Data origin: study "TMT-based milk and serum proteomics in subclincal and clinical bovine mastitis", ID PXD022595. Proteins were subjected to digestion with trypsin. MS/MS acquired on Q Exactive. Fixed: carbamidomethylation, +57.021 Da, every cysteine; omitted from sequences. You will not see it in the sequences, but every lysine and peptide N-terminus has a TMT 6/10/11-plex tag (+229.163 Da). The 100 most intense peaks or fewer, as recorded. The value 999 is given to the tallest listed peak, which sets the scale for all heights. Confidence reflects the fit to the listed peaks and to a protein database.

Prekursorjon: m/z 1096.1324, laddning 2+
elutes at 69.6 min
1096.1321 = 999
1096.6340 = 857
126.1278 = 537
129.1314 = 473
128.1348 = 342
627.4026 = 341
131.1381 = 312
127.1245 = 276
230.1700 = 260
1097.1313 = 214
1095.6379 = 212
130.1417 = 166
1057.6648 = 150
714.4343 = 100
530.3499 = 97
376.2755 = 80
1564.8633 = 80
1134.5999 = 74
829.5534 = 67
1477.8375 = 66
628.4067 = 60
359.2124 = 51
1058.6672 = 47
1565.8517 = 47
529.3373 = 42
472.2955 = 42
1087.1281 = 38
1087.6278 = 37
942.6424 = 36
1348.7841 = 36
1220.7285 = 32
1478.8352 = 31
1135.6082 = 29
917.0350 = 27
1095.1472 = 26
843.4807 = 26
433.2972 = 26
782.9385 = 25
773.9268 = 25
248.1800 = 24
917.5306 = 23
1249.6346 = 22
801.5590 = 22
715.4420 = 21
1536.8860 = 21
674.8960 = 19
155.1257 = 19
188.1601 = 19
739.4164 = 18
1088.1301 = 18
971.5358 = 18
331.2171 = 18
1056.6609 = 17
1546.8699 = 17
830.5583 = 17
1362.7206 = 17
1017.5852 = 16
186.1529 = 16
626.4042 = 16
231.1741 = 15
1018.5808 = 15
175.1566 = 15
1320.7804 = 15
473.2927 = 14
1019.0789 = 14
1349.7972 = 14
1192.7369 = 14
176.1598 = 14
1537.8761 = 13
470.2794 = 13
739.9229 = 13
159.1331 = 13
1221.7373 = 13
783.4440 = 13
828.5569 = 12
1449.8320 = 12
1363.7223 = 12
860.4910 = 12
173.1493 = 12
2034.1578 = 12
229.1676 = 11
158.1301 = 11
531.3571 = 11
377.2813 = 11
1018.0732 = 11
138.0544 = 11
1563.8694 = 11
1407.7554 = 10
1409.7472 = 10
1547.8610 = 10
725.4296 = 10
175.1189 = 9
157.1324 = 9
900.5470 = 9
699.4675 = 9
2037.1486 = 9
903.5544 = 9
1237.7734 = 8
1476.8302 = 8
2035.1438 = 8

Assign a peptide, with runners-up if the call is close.
ELKLDYQESPPGK
Posterior probability: 99%
Alternatives: nothing close

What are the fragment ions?
y1 +K at 376.28; y2 +G at 433.30; y3 +P at 530.35; y4 +P at 627.40; y5 +S at 714.43; y6 +E at 843.48; y7 +Q at 971.54; y8 +Y at 1134.60; y9 +D at 1249.63; y10 +L at 1362.72; y11(2+) +K at 860.49; y12(2+) +L at 917.04; b1 +E at 359.21; b2 +L at 472.30; b3 +K at 829.55; b4 +L at 942.64; b5 +D at 1057.66; b6 +Y at 1220.73; b7 +Q at 1348.78; b7(2+) at 674.90; b8 +E at 1477.84; b8(2+) at 739.42; b9 +S at 1564.86; b9(2+) at 782.94; b9-H2O at 1546.87; b9-H2O(2+) at 773.93; a1 at 331.22; a3 at 801.56; a6 at 1192.74; a8 at 1449.83; prec-H2O(2+) at 1087.13; prec(2+) at 1096.13; tag ion at 230.17; tag reporter at 126.13; tag reporter at 127.12; tag reporter at 128.13; tag reporter at 129.13; tag reporter at 130.14; tag reporter at 131.14; tag ion iso1 at 231.17; y1 iso1 at 377.28; y3 iso1 at 531.36; y4 iso1 at 628.41; y5 iso1 at 715.44; b8(2+) iso1 at 739.92; b9(2+) iso1 at 783.44; b3 iso1 at 830.56; y12(2+) iso1 at 917.53; b5 iso1 at 1058.67; prec-H2O(2+) iso1 at 1087.63; prec-H2O(2+) iso2 at 1088.13; prec(2+) iso1 at 1096.63; prec(2+) iso2 at 1097.13; y8 iso1 at 1135.61; b6 iso1 at 1221.74; b7 iso1 at 1349.80; y10 iso1 at 1363.72; b8 iso1 at 1478.84; b9-H2O iso1 at 1547.86

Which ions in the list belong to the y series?
y1, y2, y3, y4, y5, y6, y7, y8, y9, y10, y11 and y12.

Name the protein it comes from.
Inter-alpha-trypsin inhibitor heavy chain H4 (ITIH4, Q3T052), residues 895 to 907.